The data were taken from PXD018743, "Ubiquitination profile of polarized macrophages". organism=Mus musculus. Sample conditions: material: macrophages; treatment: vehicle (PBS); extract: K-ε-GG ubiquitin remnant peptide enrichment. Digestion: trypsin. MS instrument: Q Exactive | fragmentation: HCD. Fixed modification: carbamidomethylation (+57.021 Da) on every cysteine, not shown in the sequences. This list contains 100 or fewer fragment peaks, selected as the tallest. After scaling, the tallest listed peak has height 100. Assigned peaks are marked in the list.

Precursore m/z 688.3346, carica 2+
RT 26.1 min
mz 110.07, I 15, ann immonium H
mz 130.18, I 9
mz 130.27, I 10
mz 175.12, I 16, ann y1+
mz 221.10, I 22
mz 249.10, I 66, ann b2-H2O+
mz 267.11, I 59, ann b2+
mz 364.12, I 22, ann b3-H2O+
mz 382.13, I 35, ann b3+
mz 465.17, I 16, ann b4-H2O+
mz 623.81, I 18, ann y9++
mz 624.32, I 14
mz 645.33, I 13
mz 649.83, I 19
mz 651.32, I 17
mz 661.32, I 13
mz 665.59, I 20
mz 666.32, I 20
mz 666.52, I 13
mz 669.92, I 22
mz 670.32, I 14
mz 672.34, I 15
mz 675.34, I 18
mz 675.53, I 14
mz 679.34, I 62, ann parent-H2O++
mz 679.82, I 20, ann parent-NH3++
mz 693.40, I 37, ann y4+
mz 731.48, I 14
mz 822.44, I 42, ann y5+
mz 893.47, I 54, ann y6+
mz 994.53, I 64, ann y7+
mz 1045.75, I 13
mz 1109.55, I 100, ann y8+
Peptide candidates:
#1 EHDTAEYK[GG]LR | almost certain
Modifications: a diglycine remnant of ubiquitin on K8
Chemical formula: C58H90N18O21
Calculated monoisotopic mass: 1374.6528 Da
Error: +1.3 ppm
Share of listed intensity explained: 69%
Bond coverage: 7 of 9
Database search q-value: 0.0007
Observed mass: 1374.655 Da